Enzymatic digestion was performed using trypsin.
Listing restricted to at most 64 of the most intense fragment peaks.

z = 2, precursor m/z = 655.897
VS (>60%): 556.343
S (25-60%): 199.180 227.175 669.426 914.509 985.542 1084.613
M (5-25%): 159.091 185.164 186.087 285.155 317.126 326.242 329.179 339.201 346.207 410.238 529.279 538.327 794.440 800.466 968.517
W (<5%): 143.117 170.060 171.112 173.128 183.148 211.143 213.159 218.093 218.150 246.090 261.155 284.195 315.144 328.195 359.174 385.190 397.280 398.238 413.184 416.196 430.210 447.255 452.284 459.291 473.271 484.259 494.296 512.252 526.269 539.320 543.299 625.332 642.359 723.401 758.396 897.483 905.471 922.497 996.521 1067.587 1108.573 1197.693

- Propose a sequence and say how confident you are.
  IIVANMLPLQAK, 0.99

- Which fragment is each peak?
  218.150 y2 +AK | 346.207 y3 +Q | 459.291 y4 +L | 556.343 y5 +P | 669.426 y6 +L | 800.466 y7 +M | 914.509 y8 +N | 985.542 y9 +A | 1084.613 y10 +V | 1197.693 y11 +I | 227.175 b2 +II | 326.242 b3 +V | 397.280 b4 +A | 642.359 b6 +NM | 328.195 y3-18 | 329.179 y3-17 | 539.320 y5-17 | 897.483 y8-17 | 968.517 y9-17 | 1067.587 y10-17 | 494.296 b5-17 | 625.332 b6-17 | 199.180 a2 | 143.117 int(VA-28) | 171.112 int(VA) | 183.148 int(LP-28) | 185.164 int(IV-28) | 186.087 int(AN) | 211.143 int(LP) | 213.159 int(IV) | 218.093 int(NM-28) | 246.090 int(NM) | 284.195 int(IVA) | 285.155 int(VAN) | 317.126 int(ANM) | 339.201 int(PLQ) | 359.174 int(NML) | 398.238 int(IVAN) | 410.238 int(PLQA) | 416.196 int(VANM) | 430.210 int(ANML) | 452.284 int(LPLQ)
Probably mixed in: SLWQAYLSVNK (2+), giving 261.155 y2 | 447.255 y4 | 723.401 y6 | 794.440 y7 | 922.497 y8 | 1108.573 y9